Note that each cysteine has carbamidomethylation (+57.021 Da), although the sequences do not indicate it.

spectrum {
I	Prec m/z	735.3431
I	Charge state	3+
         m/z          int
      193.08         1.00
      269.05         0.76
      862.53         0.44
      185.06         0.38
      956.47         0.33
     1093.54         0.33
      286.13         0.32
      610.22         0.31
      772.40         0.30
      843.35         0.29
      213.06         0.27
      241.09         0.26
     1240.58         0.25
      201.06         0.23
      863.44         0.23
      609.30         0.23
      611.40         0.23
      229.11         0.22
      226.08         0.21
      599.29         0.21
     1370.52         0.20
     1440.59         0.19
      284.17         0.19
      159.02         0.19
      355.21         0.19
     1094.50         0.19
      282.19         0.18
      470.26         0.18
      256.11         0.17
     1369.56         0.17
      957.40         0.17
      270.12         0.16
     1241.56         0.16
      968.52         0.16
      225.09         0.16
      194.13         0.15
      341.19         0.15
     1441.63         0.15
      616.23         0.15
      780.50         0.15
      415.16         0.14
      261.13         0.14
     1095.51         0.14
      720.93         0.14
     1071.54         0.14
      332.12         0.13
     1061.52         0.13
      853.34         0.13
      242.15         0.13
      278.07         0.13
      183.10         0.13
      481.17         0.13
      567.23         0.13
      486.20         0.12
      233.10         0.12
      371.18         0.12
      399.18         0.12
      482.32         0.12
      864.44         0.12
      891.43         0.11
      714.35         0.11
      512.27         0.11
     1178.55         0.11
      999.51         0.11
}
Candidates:
1) HMPDPWAEFHLEDIATER[Label:13C(6)15N(4)] [high]
Molecular formula: C92[13C]6H140N22[15N]4O30S | Precursor error: +1.9 ppm | Bonds covered: 13 of 17 | Protein: Eukaryotic elongation factor 2 kinase (EEF2K, O00418) | Protein positions: 94-111 | Species: Homo sapiens | Residues whose order the peaks leave open: H1-M2, P3-D4, P5-W6, T16-E17
Matched peaks: 269.05 b2; 862.53 y14^2; 185.06 y1; 956.47 y8; 1093.54 y9; 843.35 y7; 241.09 a2 or b4^2; 1240.58 y10; 599.29 y5; 1440.59 y12; 159.02 imm. W; 1094.50 y9 isotope; 1369.56 y11; 957.40 y8 isotope; 1241.56 y10 isotope; 968.52 y16^2; 1441.63 y12 isotope; 415.16 y3; 720.93 y12^2; 853.34 y14-H2O^2; 481.17 b4; 486.20 y4; 714.35 y6

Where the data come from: Source organism: Homo sapiens. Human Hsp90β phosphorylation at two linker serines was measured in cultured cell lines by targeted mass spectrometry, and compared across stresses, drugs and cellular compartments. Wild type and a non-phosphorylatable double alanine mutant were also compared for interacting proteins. Instrument: Orbitrap Fusion. Fragment masses are of low resolution, good to about 0.5 m/z.